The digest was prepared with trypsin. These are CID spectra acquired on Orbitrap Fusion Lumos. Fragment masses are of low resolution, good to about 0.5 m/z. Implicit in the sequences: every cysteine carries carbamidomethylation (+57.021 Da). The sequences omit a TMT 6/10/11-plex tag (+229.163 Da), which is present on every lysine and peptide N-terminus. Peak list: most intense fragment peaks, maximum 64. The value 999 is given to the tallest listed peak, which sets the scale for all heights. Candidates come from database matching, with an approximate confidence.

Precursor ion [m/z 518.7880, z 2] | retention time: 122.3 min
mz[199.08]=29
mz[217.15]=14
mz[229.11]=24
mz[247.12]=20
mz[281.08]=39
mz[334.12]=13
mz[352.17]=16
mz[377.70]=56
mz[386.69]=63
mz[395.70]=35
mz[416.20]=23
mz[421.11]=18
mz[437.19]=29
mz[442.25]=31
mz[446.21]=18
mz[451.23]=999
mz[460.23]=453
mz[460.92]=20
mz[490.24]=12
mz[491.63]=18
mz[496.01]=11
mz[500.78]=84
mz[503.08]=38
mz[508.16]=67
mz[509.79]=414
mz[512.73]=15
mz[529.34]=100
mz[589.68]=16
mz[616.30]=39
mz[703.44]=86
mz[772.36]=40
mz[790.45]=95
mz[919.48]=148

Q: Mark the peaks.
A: 229.11 y2-H2O, 247.12 y2, 334.12 y3, 416.20 b2, 490.24 y5-H2O, 508.16 y5, 509.79 precursor-H2O++, 529.34 b3, 616.30 b4, 703.44 b5, 772.36 b6-H2O, 790.45 b6, 919.48 b7

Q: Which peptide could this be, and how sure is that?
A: SVISSSEV (99%)

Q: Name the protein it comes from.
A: Saccharopine dehydrogenase-like oxidoreductase (Sccpdh, Q6AY30), residues 422 to 429.

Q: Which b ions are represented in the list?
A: b2, b3, b4, b5, b6 and b7.

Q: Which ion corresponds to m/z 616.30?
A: The signal at m/z 616.30 is annotated b4: the first 4 residues (SVIS), charge 1+.

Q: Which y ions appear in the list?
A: y2, y3 and y5.